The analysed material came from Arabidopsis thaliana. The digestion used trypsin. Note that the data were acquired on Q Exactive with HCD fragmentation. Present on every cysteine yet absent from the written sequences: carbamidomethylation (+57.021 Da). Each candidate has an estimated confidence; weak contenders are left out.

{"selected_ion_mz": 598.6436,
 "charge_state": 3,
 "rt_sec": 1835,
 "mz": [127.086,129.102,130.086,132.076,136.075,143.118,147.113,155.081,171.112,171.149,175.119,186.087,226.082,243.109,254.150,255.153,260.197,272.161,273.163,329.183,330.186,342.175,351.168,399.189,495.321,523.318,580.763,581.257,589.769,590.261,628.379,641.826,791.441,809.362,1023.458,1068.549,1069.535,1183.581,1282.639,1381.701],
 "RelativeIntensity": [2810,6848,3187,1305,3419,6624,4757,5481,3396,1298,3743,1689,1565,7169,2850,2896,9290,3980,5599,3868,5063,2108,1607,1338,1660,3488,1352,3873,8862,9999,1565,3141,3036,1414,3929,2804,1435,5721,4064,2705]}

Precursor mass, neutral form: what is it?
1792.909 Da = 3 × (m/z − 1.00728).

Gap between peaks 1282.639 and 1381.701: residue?
For a gap of 99.062, the match is valine (V), with residue mass 99.068.

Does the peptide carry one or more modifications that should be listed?
No, none to report.

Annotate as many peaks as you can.
147.113 is y1; 260.197 is y2; 628.379 is y5; 791.441 is y6; 1068.549 is y8; 1183.581 is y9; 1282.639 is y10; 641.826 is y10 2+; 1381.701 is y11; 171.112 is b2; 129.102 is y1-H2O; 130.086 is y1-NH3; 143.118 is a2; 342.175 is internal NQV; 136.075 is immonium Y

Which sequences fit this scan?
VANQVVDNYYRPDLK (99%)

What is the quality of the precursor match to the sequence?
The calculated value is m/z 598.6442, and the resulting error is -1.0 ppm.